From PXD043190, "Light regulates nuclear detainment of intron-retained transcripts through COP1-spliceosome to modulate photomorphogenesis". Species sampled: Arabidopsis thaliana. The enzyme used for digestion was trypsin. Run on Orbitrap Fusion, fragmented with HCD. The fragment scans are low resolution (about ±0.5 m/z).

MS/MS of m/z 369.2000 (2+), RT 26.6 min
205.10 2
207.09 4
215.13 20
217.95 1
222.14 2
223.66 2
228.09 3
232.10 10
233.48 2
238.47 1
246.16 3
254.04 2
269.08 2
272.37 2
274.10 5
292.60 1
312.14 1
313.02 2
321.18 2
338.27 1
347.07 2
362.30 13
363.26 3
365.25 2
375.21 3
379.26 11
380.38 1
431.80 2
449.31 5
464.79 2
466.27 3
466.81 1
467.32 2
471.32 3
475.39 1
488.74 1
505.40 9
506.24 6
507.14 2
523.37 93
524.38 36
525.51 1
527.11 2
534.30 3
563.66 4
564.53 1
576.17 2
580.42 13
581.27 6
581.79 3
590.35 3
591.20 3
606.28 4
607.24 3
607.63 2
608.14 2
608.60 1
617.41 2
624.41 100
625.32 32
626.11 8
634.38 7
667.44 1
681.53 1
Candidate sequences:
- ITGSFGR, probability 99%
Chemical formula: C32H52N10O10; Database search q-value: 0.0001; Order not shown by the fragments: G6-R7
Annotated peaks:
215.13  b2
232.10  y2
272.37  b3
362.30  y3-NH3
363.26  y3-NH3 iso1
379.26  y3
380.38  y3 iso1
449.31  y4-NH3
466.27  y4
505.40  y5-H2O
523.37  y5
524.38  y5 iso1
606.28  y6-H2O
624.41  y6
625.32  y6 iso1